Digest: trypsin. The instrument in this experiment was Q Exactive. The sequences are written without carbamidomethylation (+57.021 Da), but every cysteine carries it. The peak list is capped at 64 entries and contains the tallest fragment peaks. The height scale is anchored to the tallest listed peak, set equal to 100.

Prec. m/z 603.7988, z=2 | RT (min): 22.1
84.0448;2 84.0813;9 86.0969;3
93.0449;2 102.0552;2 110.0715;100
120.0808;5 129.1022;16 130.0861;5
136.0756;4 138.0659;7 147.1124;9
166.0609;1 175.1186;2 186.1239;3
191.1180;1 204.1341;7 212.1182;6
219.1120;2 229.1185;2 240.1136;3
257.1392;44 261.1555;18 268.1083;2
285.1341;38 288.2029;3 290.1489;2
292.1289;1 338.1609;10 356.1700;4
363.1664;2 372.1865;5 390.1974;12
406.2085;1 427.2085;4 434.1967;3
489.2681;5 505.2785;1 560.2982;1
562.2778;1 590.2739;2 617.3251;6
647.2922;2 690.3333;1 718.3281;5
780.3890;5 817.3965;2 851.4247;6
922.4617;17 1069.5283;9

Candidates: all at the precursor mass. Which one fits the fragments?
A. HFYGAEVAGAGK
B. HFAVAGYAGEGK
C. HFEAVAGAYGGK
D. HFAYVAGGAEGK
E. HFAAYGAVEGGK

Which one? E, HFAAYGAVEGGK.

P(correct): 99%
Peak annotations:
- y1, 147.1124
- y2, 204.1341
- y3, 261.1555
- y4, 390.1974
- y5, 489.2681
- y6, 560.2982
- y7, 617.3251
- y8, 780.3890
- y9, 851.4247
- y10, 922.4617
- y11, 1069.5283
- b2, 285.1341
- b3, 356.1700
- b4, 427.2085
- b5, 590.2739
- b6, 647.2922
- b7, 718.3281
- b8, 817.3965
- y1-H2O, 129.1022
- y1-NH3, 130.0861
- y2-H2O, 186.1239
- y4-H2O, 372.1865
- b3-H2O, 338.1609
- a2, 257.1392
- a5, 562.2778
- a7, 690.3333
- FA-CO internal, 191.1180
- FA internal, 219.1120
- VE internal, 229.1185
- FAA internal, 290.1489
- AYG internal, 292.1289
- AAYG internal, 363.1664
- imm E-H2O, 84.0448
- imm K-NH3, 84.0813
- imm E, 102.0552
- imm H, 110.0715
- imm F, 120.0808
- imm Y, 136.0756